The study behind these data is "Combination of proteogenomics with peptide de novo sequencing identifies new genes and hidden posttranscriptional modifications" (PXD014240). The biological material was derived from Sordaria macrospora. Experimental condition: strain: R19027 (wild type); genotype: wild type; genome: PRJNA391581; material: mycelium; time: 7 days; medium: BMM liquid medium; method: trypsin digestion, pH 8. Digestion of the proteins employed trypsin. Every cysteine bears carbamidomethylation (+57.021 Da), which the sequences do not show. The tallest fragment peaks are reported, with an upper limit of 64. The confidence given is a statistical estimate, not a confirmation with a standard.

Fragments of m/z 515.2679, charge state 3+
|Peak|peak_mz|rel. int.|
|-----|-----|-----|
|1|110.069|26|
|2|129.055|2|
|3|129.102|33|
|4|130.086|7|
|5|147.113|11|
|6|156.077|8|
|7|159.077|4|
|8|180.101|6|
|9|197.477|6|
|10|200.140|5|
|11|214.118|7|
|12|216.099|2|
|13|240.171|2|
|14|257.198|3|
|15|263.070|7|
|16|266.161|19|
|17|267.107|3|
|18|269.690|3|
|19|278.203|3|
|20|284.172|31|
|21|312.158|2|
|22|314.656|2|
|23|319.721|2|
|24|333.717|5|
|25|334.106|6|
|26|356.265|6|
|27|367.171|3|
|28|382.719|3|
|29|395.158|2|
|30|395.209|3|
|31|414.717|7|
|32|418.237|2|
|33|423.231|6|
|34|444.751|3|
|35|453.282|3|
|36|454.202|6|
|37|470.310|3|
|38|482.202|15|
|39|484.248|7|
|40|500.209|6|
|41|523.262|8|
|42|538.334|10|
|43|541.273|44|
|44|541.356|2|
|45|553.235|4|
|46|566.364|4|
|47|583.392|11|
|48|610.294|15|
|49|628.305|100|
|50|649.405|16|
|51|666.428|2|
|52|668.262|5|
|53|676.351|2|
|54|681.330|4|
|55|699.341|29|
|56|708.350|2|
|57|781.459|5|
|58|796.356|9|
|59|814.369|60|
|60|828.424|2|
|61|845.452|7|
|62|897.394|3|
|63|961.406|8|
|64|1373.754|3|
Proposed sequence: KKVNLM[Oxidation]DASGAEHK, high, 99%
Modified residues: oxidation on M6; Precursor error: -0.4 ppm; Intensity explained: 76%; Backbone bonds with an ion: 12 of 13; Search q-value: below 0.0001; Protein match: CDC48 protein (SMACR_00109, A0A8S8ZNS3); Protein positions: 14-27; Species: Sordaria macrospora; Precursor neutral mass: 1542.782 Da
Labelled peaks: 129.10 [b2++], 130.09 [y1-NH3], 147.11 [y1], 159.08 [internal AS], 214.12 [internal VN], 216.10 [internal ASG], 240.17 [b2-NH3], 257.20 [b2], 263.07 [internal M[Oxidation]D], 266.16 [y2-H2O], 267.11 [internal EH], 284.17 [y2], 314.66 [y6++], 334.11 [internal M[Oxidation]DA], 356.27 [b3], 414.72 [b7-NH3++], 423.23 [b7++], 453.28 [b4-NH3], 470.31 [b4], 484.25 [y4], 523.26 [y5-H2O], 541.27 [y5], 566.36 [b5-NH3], 583.39 [b5], 610.29 [y6-H2O], 628.31 [y6], 666.43 [b6-CH4SO], 676.35 [y13-CH4SO++], 681.33 [y7-H2O], 699.34 [y7], 708.35 [y13++], 781.46 [b7-CH4SO], 796.36 [y8-H2O], 814.37 [y8], 828.42 [b7-NH3], 845.45 [b7], 961.41 [y9]